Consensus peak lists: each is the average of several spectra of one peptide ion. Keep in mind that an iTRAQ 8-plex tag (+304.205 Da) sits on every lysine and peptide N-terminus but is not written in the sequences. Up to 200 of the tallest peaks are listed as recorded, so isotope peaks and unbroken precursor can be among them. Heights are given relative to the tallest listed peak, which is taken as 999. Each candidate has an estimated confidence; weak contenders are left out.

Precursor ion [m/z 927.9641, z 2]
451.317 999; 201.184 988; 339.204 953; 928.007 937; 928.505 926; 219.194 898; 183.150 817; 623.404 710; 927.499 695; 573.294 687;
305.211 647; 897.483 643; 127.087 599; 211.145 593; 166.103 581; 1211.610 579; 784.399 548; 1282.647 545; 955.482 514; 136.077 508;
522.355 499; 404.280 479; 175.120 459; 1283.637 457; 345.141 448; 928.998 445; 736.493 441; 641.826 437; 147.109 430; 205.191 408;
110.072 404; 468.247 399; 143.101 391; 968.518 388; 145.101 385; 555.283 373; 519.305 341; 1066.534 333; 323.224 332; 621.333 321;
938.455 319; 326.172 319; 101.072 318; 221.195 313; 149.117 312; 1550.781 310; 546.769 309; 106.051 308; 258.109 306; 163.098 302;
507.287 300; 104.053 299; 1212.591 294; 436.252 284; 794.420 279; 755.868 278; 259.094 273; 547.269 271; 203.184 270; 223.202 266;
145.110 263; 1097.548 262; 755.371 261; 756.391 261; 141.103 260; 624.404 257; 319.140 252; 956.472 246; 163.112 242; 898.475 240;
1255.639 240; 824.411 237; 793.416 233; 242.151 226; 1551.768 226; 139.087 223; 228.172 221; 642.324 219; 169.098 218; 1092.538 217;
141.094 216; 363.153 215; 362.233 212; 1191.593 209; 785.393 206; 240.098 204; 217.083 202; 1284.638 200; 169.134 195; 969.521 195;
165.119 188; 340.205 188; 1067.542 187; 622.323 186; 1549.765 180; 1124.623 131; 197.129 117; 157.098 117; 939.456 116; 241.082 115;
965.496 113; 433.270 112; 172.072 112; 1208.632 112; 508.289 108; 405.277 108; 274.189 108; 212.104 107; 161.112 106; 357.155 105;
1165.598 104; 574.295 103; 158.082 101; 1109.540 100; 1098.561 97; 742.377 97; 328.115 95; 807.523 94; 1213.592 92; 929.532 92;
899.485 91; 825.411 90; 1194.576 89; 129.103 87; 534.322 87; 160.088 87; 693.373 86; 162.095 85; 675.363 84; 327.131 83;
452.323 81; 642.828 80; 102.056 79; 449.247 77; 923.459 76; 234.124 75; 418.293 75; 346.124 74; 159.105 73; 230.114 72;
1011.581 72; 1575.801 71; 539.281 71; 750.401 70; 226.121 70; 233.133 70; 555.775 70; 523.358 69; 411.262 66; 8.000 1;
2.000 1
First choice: MANYLAENAPLQES (99%)
PTMs: only the fixed ones; Elemental formula: C73[13C]7H127N20[15N]O27S; Matched intensity: 28%; Bond coverage: 11 of 13; Protein: Ribosomal RNA small subunit methyltransferase A (rsmA, P06992); Protein positions: 260-273
Peak labels: 101.072 imm(Q); 102.056 imm(E); 104.053 imm(M); 106.051 y1; 136.077 imm(Y); 217.083 y2-H2O; 305.211 tag ion; 339.204 int. PLQ; 340.205 int. PLQ 13C; 345.141 y3-H2O; 346.124 y3-NH3; 363.153 y3; 436.252 b1; 468.247 int. PLQE; 507.287 b2; 508.289 b2 13C; 555.283 y5-H2O; 573.294 y5; 574.295 y5 13C; 621.333 b3; 784.399 b4; 785.393 b4 13C; 897.483 b5; 898.475 b5 13C; 899.485 b5 13C2; 968.518 b6; 969.521 b6 13C; 1097.548 b7; 1098.561 b7 13C; 1194.576 b8-NH3; 1211.610 b8; 1282.647 b9; 1283.637 b9 13C; 1284.638 b9 13C2

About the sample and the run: The origin of the sample is Escherichia coli. Precursors were fragmented using HCD.